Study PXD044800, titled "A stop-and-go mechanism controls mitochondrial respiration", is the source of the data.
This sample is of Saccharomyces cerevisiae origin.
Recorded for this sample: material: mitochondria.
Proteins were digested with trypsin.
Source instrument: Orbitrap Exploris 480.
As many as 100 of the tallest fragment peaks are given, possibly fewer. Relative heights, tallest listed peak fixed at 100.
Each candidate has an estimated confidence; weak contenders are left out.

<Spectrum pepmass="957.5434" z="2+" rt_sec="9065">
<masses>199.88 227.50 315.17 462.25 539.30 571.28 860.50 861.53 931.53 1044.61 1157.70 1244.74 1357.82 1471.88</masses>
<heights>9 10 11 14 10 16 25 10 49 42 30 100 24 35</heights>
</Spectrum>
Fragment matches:
462.25  y_3
860.50  y_7
931.53  y_8
1044.61  y_9
1157.70  y_10
1244.74  y_11
1357.82  y_12
1471.88  y_13
315.17  b_4
ID: VSGAQNLSLLATALIWTR, probability 99%
PTMs: none; Molecular formula: C86H144N24O25; Monoisotopic mass: 1913.0734 Da; Bond coverage: 9 of 17; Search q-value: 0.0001; Source protein: Mitochondrial pyruvate carrier 3 (MPC3, P53311); Organism: Saccharomyces cerevisiae